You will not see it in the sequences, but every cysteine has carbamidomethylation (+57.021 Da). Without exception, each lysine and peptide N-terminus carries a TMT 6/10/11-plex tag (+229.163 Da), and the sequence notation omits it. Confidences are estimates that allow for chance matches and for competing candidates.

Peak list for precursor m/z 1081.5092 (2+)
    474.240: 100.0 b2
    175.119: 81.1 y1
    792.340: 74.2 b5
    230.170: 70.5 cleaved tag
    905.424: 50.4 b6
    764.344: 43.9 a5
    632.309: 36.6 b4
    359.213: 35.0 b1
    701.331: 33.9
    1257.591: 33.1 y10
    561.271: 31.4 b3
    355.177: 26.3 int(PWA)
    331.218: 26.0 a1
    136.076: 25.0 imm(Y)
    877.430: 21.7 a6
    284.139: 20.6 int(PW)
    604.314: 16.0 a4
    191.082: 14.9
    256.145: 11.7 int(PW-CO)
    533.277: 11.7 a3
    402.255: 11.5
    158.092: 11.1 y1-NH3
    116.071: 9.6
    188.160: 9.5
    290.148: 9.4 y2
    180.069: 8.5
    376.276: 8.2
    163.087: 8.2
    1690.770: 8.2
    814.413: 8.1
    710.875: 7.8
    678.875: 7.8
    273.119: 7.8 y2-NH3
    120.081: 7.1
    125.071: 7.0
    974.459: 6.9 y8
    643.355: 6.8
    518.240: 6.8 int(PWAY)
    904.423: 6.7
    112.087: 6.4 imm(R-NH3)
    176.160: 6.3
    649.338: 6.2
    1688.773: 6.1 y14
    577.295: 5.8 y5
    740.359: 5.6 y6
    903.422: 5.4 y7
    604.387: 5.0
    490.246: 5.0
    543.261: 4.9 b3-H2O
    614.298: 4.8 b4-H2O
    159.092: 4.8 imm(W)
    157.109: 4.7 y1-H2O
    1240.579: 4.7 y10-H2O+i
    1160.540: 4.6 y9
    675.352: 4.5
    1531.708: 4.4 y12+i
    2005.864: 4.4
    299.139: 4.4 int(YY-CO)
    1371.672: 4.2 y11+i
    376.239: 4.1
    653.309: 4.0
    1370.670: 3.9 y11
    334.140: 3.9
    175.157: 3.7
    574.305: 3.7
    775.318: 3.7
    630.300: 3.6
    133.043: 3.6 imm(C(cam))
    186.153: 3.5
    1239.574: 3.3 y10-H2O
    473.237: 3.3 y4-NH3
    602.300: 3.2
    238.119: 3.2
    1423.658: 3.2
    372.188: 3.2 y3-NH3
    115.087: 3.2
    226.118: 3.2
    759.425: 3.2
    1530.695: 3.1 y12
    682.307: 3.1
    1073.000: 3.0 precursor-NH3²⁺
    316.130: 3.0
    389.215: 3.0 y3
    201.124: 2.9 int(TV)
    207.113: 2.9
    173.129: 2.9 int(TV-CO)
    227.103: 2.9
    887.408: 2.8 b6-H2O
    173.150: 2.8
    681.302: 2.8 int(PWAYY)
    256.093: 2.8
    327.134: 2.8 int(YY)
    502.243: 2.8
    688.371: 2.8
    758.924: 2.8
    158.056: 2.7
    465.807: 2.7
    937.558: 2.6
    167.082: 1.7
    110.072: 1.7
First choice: EDSACIPWAYYSTVDR
ID confidence: 99%
Precursor mass error: +2.3 ppm
Explained intensity: 75%
Bond coverage: 14 of 15
Protein: Ceruloplasmin (Cp, Q61147)
Protein's organism: Mus musculus
Precursor neutral mass: 2161.004 Da

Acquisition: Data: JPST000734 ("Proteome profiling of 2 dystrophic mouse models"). The biological material was derived from Mus musculus. Sample conditions: strain: C57BL/6 background; material: tibialis anterior muscle; health: mixed: healthy and Duchenne muscular dystrophy models; time: 80 weeks of age; multiplexed genotypes: wild type, mdx, mdx52 (3 mice each); fraction: IEF fraction 12. Enzyme: trypsin. Precursors were fragmented using HCD; instrument: Q Exactive.